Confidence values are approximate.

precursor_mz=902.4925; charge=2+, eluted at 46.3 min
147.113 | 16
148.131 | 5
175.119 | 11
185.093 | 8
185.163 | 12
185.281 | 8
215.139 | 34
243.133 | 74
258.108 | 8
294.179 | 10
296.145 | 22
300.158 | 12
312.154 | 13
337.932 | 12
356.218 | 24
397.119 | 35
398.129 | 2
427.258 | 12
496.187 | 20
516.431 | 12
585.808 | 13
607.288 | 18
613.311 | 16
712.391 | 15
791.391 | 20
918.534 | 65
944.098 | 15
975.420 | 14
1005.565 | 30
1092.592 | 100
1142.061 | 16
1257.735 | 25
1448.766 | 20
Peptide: IELADAVSSPTVLDVFK
Match confidence: 0.99
Backbone bonds with an ion: 9 of 16
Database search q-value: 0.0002
Measured neutral mass: 1802.970 Da
Marked peaks: y1 = 147.113, internal-SP = 185.093, a2 = 215.139, b2 = 243.133, internal-ADA = 258.108, y2 = 294.179, internal-LAD = 300.158, b3 = 356.218, b4 = 427.258, b6 = 613.311, b7 = 712.391, y8 = 918.534, y9 = 1005.565, y10 = 1092.592, y14 = 1448.766

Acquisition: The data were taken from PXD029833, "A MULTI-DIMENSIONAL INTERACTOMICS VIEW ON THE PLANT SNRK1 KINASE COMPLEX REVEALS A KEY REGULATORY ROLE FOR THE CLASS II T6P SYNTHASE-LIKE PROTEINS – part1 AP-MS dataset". The sample originates from Arabidopsis thaliana. Digestion enzyme: trypsin.